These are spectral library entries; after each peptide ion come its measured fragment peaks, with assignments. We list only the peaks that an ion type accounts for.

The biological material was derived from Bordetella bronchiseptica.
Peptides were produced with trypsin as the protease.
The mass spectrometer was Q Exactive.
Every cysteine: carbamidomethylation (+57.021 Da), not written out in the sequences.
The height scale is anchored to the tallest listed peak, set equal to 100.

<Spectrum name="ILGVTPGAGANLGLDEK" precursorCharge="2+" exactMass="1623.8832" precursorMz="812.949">
<Mz>129.1024 147.1129 155.0817 157.0975 171.1129 199.1807 201.1234 226.1187 227.1754 257.1243 258.1450 270.1813 276.1556 284.1971 355.2704 371.2306 383.2652 466.3034 484.3133 561.2898 571.2964 674.3730 788.4157 916.4747 987.5106 1044.5319 1141.5863 1242.6342 1398.7257</Mz>
<h>35 13 8 12 9 67 12 8 62 7 46 14 14 82 29 18 8 8 8 18 20 12 13 18 10 22 100 25 8</h>
<annotation>"y1-H2O" "y1" "internal PG" "internal GV" "internal LG" "a2" "internal VT" "internal PGA" "b2" "internal GAGA" "y2-H2O" "internal LGV" "y2" "b3" "a4" "internal LGVT" "b4" "b5-H2O" "b5" "y5" "y12 2+" "y6" "y7" "y9" "y10" "y11" "y12" "y13" "y15"</annotation>
</Spectrum>
Conf.: 99%

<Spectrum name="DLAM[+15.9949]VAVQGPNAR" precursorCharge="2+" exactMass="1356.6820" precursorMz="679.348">
<Mz>101.0713 112.0874 158.0923 175.1193 201.1233 229.1183 300.1551 318.1485 447.1909 514.2762 642.3260 741.4027 812.4395 911.5004</Mz>
<h>38 17 19 100 67 38 43 21 33 41 48 48 91 33</h>
<annotation>"immonium Q" "immonium R-NH3" "y1-NH3" "y1" "a2" "b2" "b3" "internal AM[+15.9949]V" "b4" "y5" "y6" "y7" "y8" "y9"</annotation>
</Spectrum>
Conf.: 99%

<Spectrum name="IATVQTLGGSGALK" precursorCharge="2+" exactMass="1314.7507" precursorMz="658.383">
<Mz>101.0716 129.1025 130.0865 147.1131 157.1338 173.0925 173.1287 183.1131 185.1288 201.1238 212.1030 228.1343 230.1136 242.1496 260.1971 268.1658 286.1765 311.1724 329.1829 367.2347 388.2554 457.2587 475.2886 532.3099 589.3309 702.4154 803.4628 913.5107 914.4963 931.5208 1030.5890 1131.6382 1202.6812</Mz>
<h>22 26 14 28 57 17 74 11 100 25 12 22 10 14 19 91 69 11 16 20 18 16 12 24 99 45 74 15 49 55 24 17 11</h>
<annotation>"immonium Q" "y1-H2O" "y1-NH3" "y1" "a2" "internal AT" "internal TV-CO" "internal TV-H2O" "b2" "internal TV" "internal QT-H2O" "internal VQ" "internal QT" "internal GAL" "y2" "b3-H2O" "b3" "internal TVQ-H2O" "internal TVQ" "b4-H2O" "y4" "y10-H2O 2+" "y5" "y6" "y7" "y8" "y9" "y10-H2O" "y10-NH3" "y10" "y11" "y12" "y13"</annotation>
</Spectrum>
Conf.: 99%

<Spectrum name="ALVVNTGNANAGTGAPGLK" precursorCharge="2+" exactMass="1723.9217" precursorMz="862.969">
<Mz>129.1024 130.0864 147.1130 155.0816 157.1338 171.1494 185.1288 199.1446 213.1595 214.1189 216.0981 260.1975 268.1661 284.1973 313.1884 315.1668 317.2187 355.2701 383.2656 396.2613 414.2718 485.3131 542.3303 643.3779 700.4000 771.4355 885.4799 956.5191 1070.5581 1127.5815 1228.6322 1325.6543 1342.6740 1424.7222 1441.7411</Mz>
<h>8 4 8 10 39 12 100 9 5 8 11 5 10 73 6 5 7 4 7 4 96 8 15 8 25 14 21 12 8 22 15 11 22 4 7</h>
<annotation>"y1-H2O" "y1-NH3" "y1" "internal PG" "a2" "internal VV-CO" "b2" "internal VV" "internal LV" "internal VN" "internal NT" "y2" "internal PGL" "b3" "internal VVN" "internal VNT" "y3" "a4" "b4" "y4-H2O" "y4" "y5" "y6" "y7" "y8" "y9" "y10" "y11" "y12" "y13" "y14" "y15-NH3" "y15" "y16-NH3" "y16"</annotation>
</Spectrum>
Conf.: 99%

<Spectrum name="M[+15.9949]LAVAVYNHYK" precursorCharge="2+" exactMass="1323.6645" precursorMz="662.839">
<Mz>110.0717 129.1027 130.0859 136.0758 147.1131 197.1292 233.1319 261.1258 268.1654 332.1632 447.2356 894.4459 993.5176</Mz>
<h>56 87 37 63 37 34 100 91 24 66 23 39 19</h>
<annotation>"immonium H" "y1-H2O" "y1-NH3" "immonium Y" "y1" "b2-CH4SO" "a2" "b2" "b3-CH4SO" "b3" "y3" "y7" "y8"</annotation>
</Spectrum>
Conf.: 99%